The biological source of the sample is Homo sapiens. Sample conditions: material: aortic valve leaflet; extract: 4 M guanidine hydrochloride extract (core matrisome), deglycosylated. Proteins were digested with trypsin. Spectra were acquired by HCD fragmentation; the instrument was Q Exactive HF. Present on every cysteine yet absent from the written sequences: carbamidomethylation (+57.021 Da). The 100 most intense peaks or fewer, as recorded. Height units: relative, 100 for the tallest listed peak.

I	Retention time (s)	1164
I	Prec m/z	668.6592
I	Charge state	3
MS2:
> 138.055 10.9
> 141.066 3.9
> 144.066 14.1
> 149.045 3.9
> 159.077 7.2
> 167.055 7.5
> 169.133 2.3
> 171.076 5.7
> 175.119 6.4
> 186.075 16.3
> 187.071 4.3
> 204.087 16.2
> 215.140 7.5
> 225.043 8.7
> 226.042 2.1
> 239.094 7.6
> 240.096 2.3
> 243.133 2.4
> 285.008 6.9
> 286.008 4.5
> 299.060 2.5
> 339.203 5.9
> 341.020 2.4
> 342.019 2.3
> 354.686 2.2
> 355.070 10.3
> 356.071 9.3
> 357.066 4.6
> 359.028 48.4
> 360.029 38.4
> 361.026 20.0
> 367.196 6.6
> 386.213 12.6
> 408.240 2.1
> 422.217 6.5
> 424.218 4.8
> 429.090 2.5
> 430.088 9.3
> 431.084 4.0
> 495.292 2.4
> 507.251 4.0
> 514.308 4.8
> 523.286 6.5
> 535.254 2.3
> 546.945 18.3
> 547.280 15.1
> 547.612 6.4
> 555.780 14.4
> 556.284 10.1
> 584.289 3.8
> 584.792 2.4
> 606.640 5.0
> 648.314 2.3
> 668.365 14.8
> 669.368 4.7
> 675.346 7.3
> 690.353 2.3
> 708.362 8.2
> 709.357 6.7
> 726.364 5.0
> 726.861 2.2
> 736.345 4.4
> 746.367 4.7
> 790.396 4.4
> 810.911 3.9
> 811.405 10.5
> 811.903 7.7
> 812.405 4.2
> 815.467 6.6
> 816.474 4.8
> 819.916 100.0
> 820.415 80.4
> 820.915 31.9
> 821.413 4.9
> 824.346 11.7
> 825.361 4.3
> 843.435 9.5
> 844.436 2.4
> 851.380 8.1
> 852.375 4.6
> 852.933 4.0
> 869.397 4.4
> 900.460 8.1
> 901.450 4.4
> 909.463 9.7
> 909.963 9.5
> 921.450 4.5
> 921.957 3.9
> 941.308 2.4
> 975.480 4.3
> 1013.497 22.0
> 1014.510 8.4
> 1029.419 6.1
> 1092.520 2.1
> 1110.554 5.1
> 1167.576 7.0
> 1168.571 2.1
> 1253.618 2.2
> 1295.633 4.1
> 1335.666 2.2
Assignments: 138.055 HexNAc fragment; 144.066 HexNAc fragment; 175.119 y(1); 186.075 HexNAc-H2O; 204.087 HexNAc; 386.213 y(3); 408.240 y(7)^2; 514.308 y(4); 546.945 Y0^3; 547.280 Y0^3 M+1; 547.612 Y0^3 M+2; 746.367 y(12)^2; 815.467 y(7); 816.474 y(7) M+1; 819.916 Y0^2; 820.415 Y0^2 M+1; 820.915 Y0^2 M+2; 821.413 Y0^2 M+3; 824.346 b(6); 921.450 Y1^2; 921.957 Y1^2 M+1; 1253.618 b(10); 1335.666 y(11)
Suggested sequence: FREFEDSTLKPNR + O-linked sugar of composition HexNAc1Hex1 (+365.132 Da) (site open) - 90%
Observed mass: 2002.956 Da